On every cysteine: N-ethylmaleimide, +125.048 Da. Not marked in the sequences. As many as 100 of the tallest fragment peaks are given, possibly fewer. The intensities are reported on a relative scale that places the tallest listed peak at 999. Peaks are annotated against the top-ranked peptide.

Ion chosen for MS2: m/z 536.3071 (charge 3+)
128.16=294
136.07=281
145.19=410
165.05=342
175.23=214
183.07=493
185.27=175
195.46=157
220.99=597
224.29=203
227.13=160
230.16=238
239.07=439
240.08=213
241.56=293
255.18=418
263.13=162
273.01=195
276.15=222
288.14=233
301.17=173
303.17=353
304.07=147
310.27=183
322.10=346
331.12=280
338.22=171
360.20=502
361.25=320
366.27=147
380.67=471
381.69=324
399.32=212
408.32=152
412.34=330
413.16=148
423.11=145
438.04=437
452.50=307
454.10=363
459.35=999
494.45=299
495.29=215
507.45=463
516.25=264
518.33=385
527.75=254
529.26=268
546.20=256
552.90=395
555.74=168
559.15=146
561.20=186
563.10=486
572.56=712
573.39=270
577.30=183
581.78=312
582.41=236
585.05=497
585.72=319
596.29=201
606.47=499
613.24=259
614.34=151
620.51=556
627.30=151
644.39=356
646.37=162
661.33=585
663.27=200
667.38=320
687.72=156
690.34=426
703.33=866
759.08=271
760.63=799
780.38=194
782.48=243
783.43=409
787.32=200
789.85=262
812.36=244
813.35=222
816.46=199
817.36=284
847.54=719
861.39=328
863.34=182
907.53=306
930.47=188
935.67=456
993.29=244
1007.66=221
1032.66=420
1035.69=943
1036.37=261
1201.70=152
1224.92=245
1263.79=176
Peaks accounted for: 175.23 (y1) | 303.17 (y3) | 360.20 (y4) | 459.35 (y5) | 230.16 (y5^2) | 572.56 (y6) | 847.54 (y8) | 438.04 (y12^3) | 183.07 (b2) | 661.33 (b6) | 760.63 (b7) | 380.67 (b7^2) | 907.53 (b8) | 1035.69 (b9) | 518.33 (b9^2) | 573.39 (y6+i)
Putative peptide: (+26.02)-VGLIHDVFQLVGAGR
Match confidence: medium
Close rivals: -
Measured neutral mass: 1605.899 Da

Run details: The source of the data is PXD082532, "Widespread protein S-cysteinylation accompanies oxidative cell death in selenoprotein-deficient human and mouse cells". Species in the dataset: Homo sapiens and Mus musculus. The sample: extract: in-gel tryptic digest. Enzymatic digestion was performed using trypsin. Run on Orbitrap Fusion Lumos, fragmented with HCD. MS2 resolution: low (0.5 m/z tolerance).